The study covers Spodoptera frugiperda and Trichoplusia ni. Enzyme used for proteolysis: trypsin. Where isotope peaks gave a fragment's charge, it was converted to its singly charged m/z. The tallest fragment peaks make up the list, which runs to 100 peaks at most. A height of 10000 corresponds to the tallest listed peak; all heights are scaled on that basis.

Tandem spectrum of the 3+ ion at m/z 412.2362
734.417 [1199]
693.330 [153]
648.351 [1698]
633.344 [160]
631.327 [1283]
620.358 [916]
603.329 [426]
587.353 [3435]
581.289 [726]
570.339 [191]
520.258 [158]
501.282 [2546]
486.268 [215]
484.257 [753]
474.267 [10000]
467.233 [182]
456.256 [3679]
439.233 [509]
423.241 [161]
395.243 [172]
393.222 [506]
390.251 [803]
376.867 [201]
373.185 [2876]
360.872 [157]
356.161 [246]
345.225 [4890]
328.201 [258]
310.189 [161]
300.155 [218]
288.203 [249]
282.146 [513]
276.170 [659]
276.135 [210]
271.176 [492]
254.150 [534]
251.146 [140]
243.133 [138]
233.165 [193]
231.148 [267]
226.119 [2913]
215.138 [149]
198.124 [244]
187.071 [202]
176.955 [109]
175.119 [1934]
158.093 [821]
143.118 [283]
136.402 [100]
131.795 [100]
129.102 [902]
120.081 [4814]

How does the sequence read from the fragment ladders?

The neutral mass calculated from the precursor m/z 412.2362 and charge 3+ is 1233.687 Da.

Beginning at water plus a proton (19.018), read the y ions from the C-terminus:
y1 175.119: +156.101 = R
y2 288.203: +113.084 = L/I
y3 345.225: +57.022 = G
y4 474.267: +129.042 = E
y5 587.353: +113.086 = L/I
y6 734.417: +147.064 = F
How far from the last y ion to MH+? 500.28 = residues left unassigned

The b ions, taken from the N-terminus, build up from a proton (1.007):
b2 276.170: +275.163 = possibly F + K (order not shown)
b4 501.282: +225.112 = possibly P + Q (order not shown)
b5 648.351: +147.069 = F

Reading, N- to C-terminus: {275.163}{225.112}FLEGLR (unresolved stretches are given as masses). Read L as L or I.

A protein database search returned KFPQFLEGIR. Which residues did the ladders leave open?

KF accounts for the 275.163 gap (calc. 275.163).
PQ accounts for the 225.112 gap (calc. 225.111).
Calculated mass 1233.687 Da; observed 1233.687 Da.

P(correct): 99%
Peak labels: immonium F at 120.08, y1-NH3 at 158.09, y1 at 175.12, internal EG at 187.07, internal PQ-CO at 198.12, internal LE-CO at 215.14, internal PQ at 226.12, internal LE at 243.13, b4^2+ at 251.15, y2-NH3 at 271.18, internal QF at 276.14, b2 at 276.17, internal LEG-H2O at 282.15, y2 at 288.20, internal LEG at 300.16, y3-NH3 at 328.20, y3 at 345.23, internal FPQ at 373.19, y4-H2O at 456.26, y4 at 474.27, b4-NH3 at 484.26, internal PQFL at 486.27, b4 at 501.28, internal FPQF at 520.26, y5 at 587.35, a5 at 620.36, b5-NH3 at 631.33, b5 at 648.35, y6 at 734.42